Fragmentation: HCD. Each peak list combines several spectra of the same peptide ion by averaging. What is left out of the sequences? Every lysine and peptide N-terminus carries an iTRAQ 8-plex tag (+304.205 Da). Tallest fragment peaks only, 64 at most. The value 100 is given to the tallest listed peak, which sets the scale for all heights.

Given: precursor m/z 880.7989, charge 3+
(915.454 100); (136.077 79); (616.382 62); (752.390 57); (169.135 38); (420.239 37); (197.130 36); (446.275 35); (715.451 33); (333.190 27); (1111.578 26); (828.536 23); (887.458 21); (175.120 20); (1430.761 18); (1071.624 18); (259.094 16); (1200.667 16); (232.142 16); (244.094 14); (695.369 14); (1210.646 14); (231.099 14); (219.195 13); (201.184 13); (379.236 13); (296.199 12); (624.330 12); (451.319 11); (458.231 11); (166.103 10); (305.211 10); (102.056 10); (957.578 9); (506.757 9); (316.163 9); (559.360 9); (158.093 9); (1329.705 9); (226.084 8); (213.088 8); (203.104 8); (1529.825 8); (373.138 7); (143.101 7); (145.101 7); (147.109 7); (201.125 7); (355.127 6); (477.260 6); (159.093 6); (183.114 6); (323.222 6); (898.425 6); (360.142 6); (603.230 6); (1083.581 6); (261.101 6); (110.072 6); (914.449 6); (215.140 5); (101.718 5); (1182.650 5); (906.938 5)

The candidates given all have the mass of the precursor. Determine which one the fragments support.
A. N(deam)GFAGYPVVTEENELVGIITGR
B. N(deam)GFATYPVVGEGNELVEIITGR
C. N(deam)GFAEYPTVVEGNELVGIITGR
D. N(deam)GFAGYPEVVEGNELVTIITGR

Candidate A.

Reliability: 99%
Ions assigned: 102.06 is imm E, 136.08 is imm Y, 158.09 is y1-NH3+, 169.14 is internal-PV-CO, 175.12 is y1+, 183.11 is internal-VT-H2O, 197.13 is internal-PV, 201.13 is internal-VT, 203.10 is internal-TE-CO, 213.09 is internal-TE-H2O, 215.14 is internal-IT, 226.08 is internal-EN-H2O, 231.10 is internal-TE, 232.14 is y2+, 244.09 is internal-EN, 259.09 is internal-EE, 296.20 is internal-PVV, 305.21 is intact tag, 316.16 is y3-NH3+, 333.19 is y3+, 355.13 is internal-EEN-H2O, 360.14 is internal-TEE, 373.14 is internal-EEN, 420.24 is b1+, 446.28 is y4+, 477.26 is b2+, 559.36 is y5+, 616.38 is y6+, 624.33 is b3+, 695.37 is b4+, 715.45 is y7+, 752.39 is b5+, 828.54 is y8+, 887.46 is a6+, 898.43 is b6-NH3+, 915.45 is b6+, 957.58 is y9+, 1071.62 is y10+, 1083.58 is a8+, 1111.58 is b8+, 1182.65 is y11-H2O+, 1200.67 is y11+, 1210.65 is b9+, 1329.71 is y12+, 1430.76 is y13+, 1529.83 is y14+